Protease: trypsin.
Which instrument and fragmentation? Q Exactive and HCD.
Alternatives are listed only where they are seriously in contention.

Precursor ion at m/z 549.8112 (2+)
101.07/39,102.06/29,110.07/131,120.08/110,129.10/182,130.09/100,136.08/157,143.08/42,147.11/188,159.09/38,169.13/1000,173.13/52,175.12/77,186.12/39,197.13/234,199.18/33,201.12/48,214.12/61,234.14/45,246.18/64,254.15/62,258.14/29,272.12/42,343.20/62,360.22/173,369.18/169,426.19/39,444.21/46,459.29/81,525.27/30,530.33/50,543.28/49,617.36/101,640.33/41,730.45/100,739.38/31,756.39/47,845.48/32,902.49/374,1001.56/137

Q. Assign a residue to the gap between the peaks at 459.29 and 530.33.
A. Subtraction gives 71.04, which matches the residue mass of alanine (A) (71.04).

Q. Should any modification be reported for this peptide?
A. No, none to report.

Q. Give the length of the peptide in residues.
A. 11 residues in total.

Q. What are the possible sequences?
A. PVGDLSAVNVK
Match probability: 99%
Alternatives: none

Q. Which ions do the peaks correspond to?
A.
- a2, 169.13
- y9, 902.49
- b2, 197.13
- y1, 147.11
- y1-H2O, 129.10
- y3, 360.22
- b4, 369.18
- y10, 1001.56
- y6, 617.36
- y1-NH3, 130.09
- y7, 730.45
- y4, 459.29
- y2, 246.18
- b3, 254.15
- y3-NH3, 343.20
- int VN, 214.12
- int LS-CO, 173.13
- y5, 530.33
- int LS, 201.12
- int VGD, 272.12
- b7, 640.33
- int VN-CO, 186.12
- y8, 845.48
- int SAV, 258.14

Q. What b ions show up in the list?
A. b2, b3, b4 and b7.